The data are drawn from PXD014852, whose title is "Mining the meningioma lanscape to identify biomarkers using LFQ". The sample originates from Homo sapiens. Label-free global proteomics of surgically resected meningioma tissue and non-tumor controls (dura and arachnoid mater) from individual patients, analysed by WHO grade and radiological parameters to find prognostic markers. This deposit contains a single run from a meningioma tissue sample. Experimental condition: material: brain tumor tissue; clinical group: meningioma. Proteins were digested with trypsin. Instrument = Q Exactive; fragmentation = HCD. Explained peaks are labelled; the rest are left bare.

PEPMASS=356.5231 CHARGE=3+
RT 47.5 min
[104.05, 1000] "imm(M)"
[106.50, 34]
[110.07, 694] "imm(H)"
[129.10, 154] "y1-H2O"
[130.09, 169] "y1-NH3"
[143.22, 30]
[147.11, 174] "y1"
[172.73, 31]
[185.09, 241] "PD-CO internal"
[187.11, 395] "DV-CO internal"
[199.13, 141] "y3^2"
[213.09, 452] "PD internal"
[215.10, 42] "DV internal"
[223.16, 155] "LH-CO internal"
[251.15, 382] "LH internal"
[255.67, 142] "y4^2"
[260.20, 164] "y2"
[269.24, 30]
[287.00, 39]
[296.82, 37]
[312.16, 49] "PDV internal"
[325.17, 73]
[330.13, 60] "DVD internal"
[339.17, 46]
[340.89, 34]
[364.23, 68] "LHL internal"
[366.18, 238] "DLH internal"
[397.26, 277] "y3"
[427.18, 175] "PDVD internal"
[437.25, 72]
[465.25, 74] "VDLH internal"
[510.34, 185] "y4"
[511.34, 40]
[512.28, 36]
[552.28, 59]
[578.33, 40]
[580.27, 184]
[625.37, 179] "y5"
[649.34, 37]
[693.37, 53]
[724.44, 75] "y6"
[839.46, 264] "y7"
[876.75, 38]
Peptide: MPDVDLHLK
How sure: very strong, 99%
Not ruled out: none
Modified residues: none
Formula: C47H78N12O14S
Theoretical neutral mass: 1066.5481 Da
Error: -0.6 ppm
Explained intensity: 87%
Backbone bonds with an ion: 7 of 8
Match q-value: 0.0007
From protein: Neuroblast differentiation-associated protein AHNAK (AHNAK, Q09666)
Neutral mass: 1066.547 Da
Specificity: one end was not made by the enzyme